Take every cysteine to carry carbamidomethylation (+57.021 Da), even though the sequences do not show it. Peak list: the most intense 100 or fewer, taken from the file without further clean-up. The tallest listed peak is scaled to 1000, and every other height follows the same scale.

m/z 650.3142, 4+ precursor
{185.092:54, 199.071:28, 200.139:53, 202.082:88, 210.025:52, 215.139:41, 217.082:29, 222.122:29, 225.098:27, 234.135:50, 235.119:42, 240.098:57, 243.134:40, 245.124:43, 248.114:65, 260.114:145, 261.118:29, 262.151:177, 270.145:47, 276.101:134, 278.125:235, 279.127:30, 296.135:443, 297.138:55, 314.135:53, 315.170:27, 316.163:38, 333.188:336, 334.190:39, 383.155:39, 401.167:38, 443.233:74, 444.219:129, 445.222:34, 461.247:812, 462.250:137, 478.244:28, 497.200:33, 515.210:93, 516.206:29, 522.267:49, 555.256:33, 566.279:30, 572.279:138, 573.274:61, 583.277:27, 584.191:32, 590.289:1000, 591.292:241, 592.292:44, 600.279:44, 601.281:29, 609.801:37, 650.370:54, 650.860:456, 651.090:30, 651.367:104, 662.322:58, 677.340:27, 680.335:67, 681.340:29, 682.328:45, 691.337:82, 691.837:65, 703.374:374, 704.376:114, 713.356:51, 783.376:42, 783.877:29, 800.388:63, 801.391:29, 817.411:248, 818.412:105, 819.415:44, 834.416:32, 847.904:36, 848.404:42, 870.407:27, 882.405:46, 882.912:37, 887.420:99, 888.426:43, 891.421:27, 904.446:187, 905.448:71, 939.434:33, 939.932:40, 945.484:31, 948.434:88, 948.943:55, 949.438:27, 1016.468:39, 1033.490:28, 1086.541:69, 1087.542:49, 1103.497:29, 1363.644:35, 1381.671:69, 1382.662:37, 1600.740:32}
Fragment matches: y2 +SR = 262.151; y3 +A = 333.188; y4 +Q = 461.247; y5 +E = 590.289; y6 +L = 703.374; y8 +SN = 904.446; y9 +E = 1033.490; b3 +ASH = 296.135; b7 = 680.335; b9 +HK = 945.484; b10++ +W = 566.279; b11++ +S = 609.801; b12 +Y = 1381.671; b12++ = 691.337; b14++ +PS = 783.376; b15++ +E = 847.904; b16++ +S = 891.421; b17++ +N = 948.434; y2-NH3 = 245.124; y3-NH3 = 316.163; y4-H2O = 443.233; y4-NH3 = 444.219; y4-H2O++ = 222.122; y5-H2O = 572.279; y7-NH3 = 800.388; y8-NH3 = 887.420; y9-NH3 = 1016.468; y10-NH3 = 1103.497; y11-H2O++ = 600.279; b3-H2O = 278.125; b7-H2O = 662.322; b12-H2O = 1363.644; b12-H2O++ = 682.328; b16-H2O++ = 882.405; b17-H2O++ = 939.434; internal-PS = 185.092; internal-SE-H2O = 199.071; internal-SN = 202.082; internal-LE-CO = 215.139; internal-SE = 217.082; internal-SH = 225.098; internal-HP = 235.119; internal-LE = 243.134; internal-PSE = 314.135; internal-PSES = 401.167; internal-PSESN = 515.210; internal-PTSVH = 522.267; b3-H2O M+1 = 279.127; b3 M+1 = 297.138; y3 M+1 = 334.190; y4-NH3 M+1 = 445.222; y4 M+1 = 462.250; y5 M+1 = 591.292; y5 M+2 = 592.292; b7 M+1 = 681.340; b12++ M+1 = 691.837; y6 M+1 = 704.376; b14++ M+1 = 783.877; y7-NH3 M+1 = 801.391; b15++ M+1 = 848.404; b16-H2O++ M+1 = 882.912; y8-NH3 M+1 = 888.426; y8 M+1 = 905.448; b17-H2O++ M+1 = 939.932; b17++ M+1 = 948.943; b17++ M+2 = 949.438; b12 M+1 = 1382.662
Rank 1: ASHPTSVHKWSYPSESNLEQASR (prob. 0.99)
Backbone bonds with an ion: 14 of 22
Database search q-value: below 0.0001
Protein's organism: Leishmania tarentolae
Residues whose order the peaks leave open: A1-H3, P4-V7, H8-K9, P13-S14, S22-R23

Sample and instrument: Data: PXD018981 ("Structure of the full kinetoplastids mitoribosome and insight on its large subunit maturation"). Species listed for the study: Leishmania tarentolae and Trypanosoma cruzi cruzi. Peptides were produced with trypsin as the protease. Instrument = Q Exactive; fragmentation = HCD.